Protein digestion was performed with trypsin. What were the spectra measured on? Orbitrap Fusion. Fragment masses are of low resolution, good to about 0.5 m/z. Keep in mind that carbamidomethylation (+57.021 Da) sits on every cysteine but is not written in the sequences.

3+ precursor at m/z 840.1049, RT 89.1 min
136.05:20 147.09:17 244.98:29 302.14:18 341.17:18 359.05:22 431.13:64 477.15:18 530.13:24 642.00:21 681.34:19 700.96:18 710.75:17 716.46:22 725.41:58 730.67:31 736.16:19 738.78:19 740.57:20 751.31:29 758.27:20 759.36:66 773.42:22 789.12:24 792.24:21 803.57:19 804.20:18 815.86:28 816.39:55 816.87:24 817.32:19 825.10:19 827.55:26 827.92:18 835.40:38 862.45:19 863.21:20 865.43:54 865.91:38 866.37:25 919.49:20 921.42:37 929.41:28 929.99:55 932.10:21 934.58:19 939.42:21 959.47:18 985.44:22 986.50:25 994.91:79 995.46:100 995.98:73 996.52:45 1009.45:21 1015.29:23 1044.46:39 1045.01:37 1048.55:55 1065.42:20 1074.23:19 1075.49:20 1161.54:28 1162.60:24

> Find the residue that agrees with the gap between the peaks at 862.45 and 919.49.
The observed gap, 57.04, agrees with the residue mass of glycine (G), 57.02.

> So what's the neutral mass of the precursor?
By the relation M = (m/z − 1.00728) × 3, M is 2517.293 Da.

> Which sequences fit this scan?
ADDEVMQVLQEVIEGHPILLNR
Match confidence: near certain, 99%

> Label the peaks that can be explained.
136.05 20 unassigned
147.09 17 unassigned
244.98 29 unassigned
302.14 18 b(3)
341.17 18 unassigned
359.05 22 unassigned
431.13 64 b(4)
477.15 18 unassigned
530.13 24 b(5)
642.00 21 unassigned
681.34 19 unassigned
700.96 18 unassigned
710.75 17 unassigned
716.46 22 unassigned
725.41 58 y(6)
730.67 31 unassigned
736.16 19 b(13)²⁺
738.78 19 unassigned
740.57 20 unassigned
751.31 29 unassigned
758.27 20 unassigned
759.36 66 y(13)²⁺
773.42 22 unassigned
789.12 24 b(7)
792.24 21 unassigned
803.57 19 unassigned
804.20 18 unassigned
815.86 28 y(14)²⁺
816.39 55 unassigned
816.87 24 unassigned
817.32 19 unassigned
825.10 19 unassigned
827.55 26 unassigned
827.92 18 unassigned
835.40 38 unassigned
862.45 19 y(7)
863.21 20 unassigned
865.43 54 y(15)²⁺
865.91 38 unassigned
866.37 25 unassigned
919.49 20 y(8)
921.42 37 unassigned
929.41 28 unassigned
929.99 55 y(16)²⁺
932.10 21 unassigned
934.58 19 unassigned
939.42 21 unassigned
959.47 18 unassigned
985.44 22 unassigned
986.50 25 unassigned
994.91 79 unassigned
995.46 100 y(17)²⁺
995.98 73 unassigned
996.52 45 unassigned
1009.45 21 unassigned
1015.29 23 unassigned
1044.46 39 y(18)²⁺
1045.01 37 unassigned
1048.55 55 y(9)
1065.42 20 unassigned
1074.23 19 unassigned
1075.49 20 unassigned
1161.54 28 y(10)
1162.60 24 y(10)+i

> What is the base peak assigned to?
Identity of m/z 995.46: y(17)²⁺ - the last 17 residues (MQVLQEVIEGHPILLNR), charge 2+.

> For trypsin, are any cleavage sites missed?
The peptide contains none.